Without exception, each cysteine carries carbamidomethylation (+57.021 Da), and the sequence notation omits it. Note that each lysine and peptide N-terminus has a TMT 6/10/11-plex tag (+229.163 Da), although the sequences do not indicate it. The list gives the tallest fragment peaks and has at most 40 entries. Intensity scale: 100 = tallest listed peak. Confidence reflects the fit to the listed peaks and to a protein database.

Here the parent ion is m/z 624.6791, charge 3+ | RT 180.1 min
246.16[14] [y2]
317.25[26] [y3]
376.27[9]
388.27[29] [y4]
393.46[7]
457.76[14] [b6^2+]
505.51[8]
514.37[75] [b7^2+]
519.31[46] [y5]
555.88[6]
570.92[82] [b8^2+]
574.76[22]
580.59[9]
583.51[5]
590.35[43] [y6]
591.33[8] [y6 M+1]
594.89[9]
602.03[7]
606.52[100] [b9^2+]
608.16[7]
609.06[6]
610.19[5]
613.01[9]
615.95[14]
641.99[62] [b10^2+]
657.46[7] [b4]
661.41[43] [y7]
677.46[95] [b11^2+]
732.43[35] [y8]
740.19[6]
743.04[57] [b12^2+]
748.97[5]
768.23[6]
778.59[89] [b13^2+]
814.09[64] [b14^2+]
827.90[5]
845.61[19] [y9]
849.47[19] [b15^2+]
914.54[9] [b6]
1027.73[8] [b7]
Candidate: TPTQEQLLAAAMAAAR (very strong)
Modifications: only the fixed ones
Theoretical neutral mass: 1871.0138 Da
Mass error: +0.9 ppm
Explained intensity: 87%
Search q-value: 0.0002
Source protein: Adipocyte enhancer-binding protein 1 (AEBP1, Q8IUX7)
Residues: 778-793
Organism: Homo sapiens
Neutral mass: 1871.015 Da
Order not shown by the fragments: T1-Q4, E5-Q6

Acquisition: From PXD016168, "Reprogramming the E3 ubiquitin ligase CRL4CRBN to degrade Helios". The sample was prepared from Homo sapiens. Digestion enzyme: trypsin. Instrument: Orbitrap Fusion Lumos; fragmentation: CID. Fragment m/z values are accurate only to about 0.5.